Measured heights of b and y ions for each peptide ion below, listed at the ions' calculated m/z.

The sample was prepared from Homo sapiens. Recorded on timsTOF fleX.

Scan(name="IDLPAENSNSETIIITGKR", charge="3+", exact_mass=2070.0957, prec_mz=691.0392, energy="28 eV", peakList=[(229.118, 65, "b2"), (342.202, 72, "b3"), (461.283, 48, "y4"), (510.292, 37, "b5"), (574.367, 40, "y5"), (616.354, 51, "y11++"), (639.335, 20, "b6"), (659.870, 40, "y12++"), (687.451, 33, "y6"), (716.891, 39, "y13++"), (781.413, 36, "y14++"), (800.535, 45, "y7"), (816.931, 43, "y15++"), (865.458, 100, "y16++"), (901.583, 6, "y8"), (922.000, 28, "y17++"), (979.513, 40, "y18++"), (1170.527, 31, "b11"), (1231.700, 24, "y11")])

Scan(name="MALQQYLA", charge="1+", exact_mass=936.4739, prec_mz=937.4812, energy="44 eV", peakList=[(316.169, 68, "b3"), (366.202, 98, "y3"), (444.228, 100, "b4"), (494.261, 10, "y4"), (572.286, 82, "b5"), (622.320, 67, "y5"), (735.349, 46, "b6"), (735.404, 63, "y6"), (848.433, 53, "b7")])

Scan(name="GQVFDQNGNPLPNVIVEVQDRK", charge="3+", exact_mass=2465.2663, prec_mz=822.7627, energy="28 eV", peakList=[(285.156, 79, "b3"), (432.224, 45, "b4"), (547.251, 53, "b5"), (675.310, 36, "b6"), (705.409, 87, "y12++"), (810.957, 63, "y14++"), (839.468, 79, "y15++"), (846.374, 59, "b8"), (960.417, 45, "b9"), (986.563, 68, "y8"), (1018.032, 76, "y18++"), (1091.566, 100, "y19++"), (1141.100, 21, "y20++"), (1170.554, 33, "b11"), (1296.727, 10, "y11")])

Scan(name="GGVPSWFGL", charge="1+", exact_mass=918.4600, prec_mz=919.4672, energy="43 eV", peakList=[(522.271, 44, "y4"), (584.283, 49, "b6"), (706.356, 63, "y6"), (731.351, 100, "b7"), (788.373, 18, "b8")])

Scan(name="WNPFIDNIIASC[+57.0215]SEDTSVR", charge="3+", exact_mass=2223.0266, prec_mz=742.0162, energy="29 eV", peakList=[(301.130, 76, "b2"), (462.267, 53, "y4"), (477.203, 100, "y8++"), (556.238, 91, "y10++"), (577.294, 34, "y5"), (658.335, 38, "b5"), (706.337, 9, "y6"), (793.369, 89, "y7"), (887.405, 74, "b7"), (1000.489, 41, "b8"), (1040.431, 54, "y9"), (1111.468, 68, "y10"), (1184.610, 45, "b10"), (1224.552, 47, "y11")])

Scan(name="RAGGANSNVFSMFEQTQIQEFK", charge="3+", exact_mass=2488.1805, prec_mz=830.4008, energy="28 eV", peakList=[(413.226, 32, "b5"), (414.210, 71, "b9++"), (423.224, 42, "y3"), (447.240, 46, "y7++"), (487.744, 32, "b10++"), (531.260, 100, "b11++"), (551.282, 36, "y4"), (575.791, 44, "y9++"), (596.780, 66, "b12++"), (614.300, 41, "b7"), (664.366, 53, "y5"), (670.314, 50, "b13++"), (714.845, 36, "y11++"), (728.343, 33, "b8"), (734.836, 95, "b14++"), (792.425, 46, "y6"), (798.865, 87, "b15++"), (827.412, 17, "b9"), (831.895, 53, "y13++"), (849.389, 58, "b16++"), (893.473, 7, "y7"), (913.418, 43, "b17++"), (969.960, 40, "b18++"), (974.480, 22, "b10"), (1021.531, 28, "y8"), (1033.989, 36, "b19++"), (1061.512, 31, "b11"), (1098.511, 45, "b20++"), (1150.574, 19, "y9"), (1192.553, 44, "b12"), (1297.642, 44, "y10"), (1339.621, 15, "b13"), (1468.664, 25, "b14"), (1515.715, 27, "y12"), (1662.783, 40, "y13")])

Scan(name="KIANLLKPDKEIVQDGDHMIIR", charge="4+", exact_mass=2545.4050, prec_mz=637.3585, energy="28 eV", peakList=[(335.197, 75, "y5++"), (421.221, 100, "y7++"), (532.328, 20, "y4"), (542.764, 68, "y9++"), (592.298, 73, "y10++"), (653.434, 36, "b6"), (682.419, 34, "b12++"), (713.361, 47, "y12++"), (777.409, 52, "y13++"), (781.529, 7, "b7"), (853.496, 40, "b15++"), (883.449, 26, "y15++"), (947.496, 92, "y16++")])

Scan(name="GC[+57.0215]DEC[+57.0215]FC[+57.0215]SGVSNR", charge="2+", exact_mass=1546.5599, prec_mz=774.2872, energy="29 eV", peakList=[(289.162, 77, "y2"), (376.194, 100, "y3"), (462.129, 51, "b4"), (475.262, 52, "y4"), (532.284, 56, "y5"), (619.316, 46, "y6"), (769.228, 81, "b6"), (779.346, 69, "y7"), (926.415, 61, "y8"), (929.259, 46, "b7"), (1016.291, 22, "b8"), (1086.446, 22, "y9"), (1172.380, 29, "b10"), (1215.488, 52, "y10"), (1373.455, 31, "b12")])